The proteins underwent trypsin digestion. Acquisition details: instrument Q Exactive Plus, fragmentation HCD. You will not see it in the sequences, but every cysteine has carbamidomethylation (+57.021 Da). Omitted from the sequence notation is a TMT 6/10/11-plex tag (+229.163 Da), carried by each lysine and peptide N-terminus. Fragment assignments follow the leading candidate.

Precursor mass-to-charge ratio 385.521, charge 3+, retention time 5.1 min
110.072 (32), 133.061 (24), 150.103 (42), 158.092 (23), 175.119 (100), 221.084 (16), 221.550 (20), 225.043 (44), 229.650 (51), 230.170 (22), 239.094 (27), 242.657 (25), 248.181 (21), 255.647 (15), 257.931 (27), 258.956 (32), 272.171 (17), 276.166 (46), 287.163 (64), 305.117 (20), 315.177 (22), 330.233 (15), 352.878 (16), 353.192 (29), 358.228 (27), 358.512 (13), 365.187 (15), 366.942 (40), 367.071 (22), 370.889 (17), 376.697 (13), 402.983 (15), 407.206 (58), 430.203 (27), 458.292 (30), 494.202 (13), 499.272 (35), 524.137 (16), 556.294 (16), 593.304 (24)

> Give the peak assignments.
ion	m/z
y1	175.119
y2	276.166
y3	407.206
b2	358.228
y1-NH3	158.092
b4-CH4SO	556.294
a2	330.233
intact tag	230.170

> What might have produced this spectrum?
GAM(+15.99)DQMTR 0.90

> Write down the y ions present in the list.
y1, y2 and y3.

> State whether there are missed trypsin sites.
Missed sites: 0.